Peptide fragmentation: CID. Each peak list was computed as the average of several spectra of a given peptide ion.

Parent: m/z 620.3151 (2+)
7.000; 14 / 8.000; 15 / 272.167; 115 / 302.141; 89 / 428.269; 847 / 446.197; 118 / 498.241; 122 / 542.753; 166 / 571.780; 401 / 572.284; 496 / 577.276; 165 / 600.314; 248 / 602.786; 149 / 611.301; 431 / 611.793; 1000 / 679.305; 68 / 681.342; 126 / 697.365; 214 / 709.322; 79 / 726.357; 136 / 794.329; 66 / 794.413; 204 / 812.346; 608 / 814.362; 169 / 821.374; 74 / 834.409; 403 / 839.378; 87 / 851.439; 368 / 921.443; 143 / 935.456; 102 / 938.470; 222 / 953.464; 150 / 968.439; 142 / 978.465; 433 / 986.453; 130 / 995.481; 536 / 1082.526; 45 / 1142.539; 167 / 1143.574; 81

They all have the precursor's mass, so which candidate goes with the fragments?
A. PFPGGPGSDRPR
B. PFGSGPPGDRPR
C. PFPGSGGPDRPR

PFGSGPPGDRPR, labeled B. Match counts for b and y ions: 8 for A, 15 for B and 9 for C.

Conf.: 0.99
Annotation: 272.167 (y2); 428.269 (y3); 600.314 (y5); 697.365 (y6); 794.413 (y7); 851.439 (y8); 938.470 (y9); 995.481 (y10); 498.241 (y10^2); 1142.539 (y11); 571.780 (y11^2); 302.141 (b3); 446.197 (b5); 812.346 (b9); 968.439 (b10); 834.409 (y8-17); 921.443 (y9-17); 978.465 (y10-17); 679.305 (b8-18); 794.329 (b9-18); 611.301 (p-18^2); 611.793 (p-17^2); 572.284 (y11^2 iso1)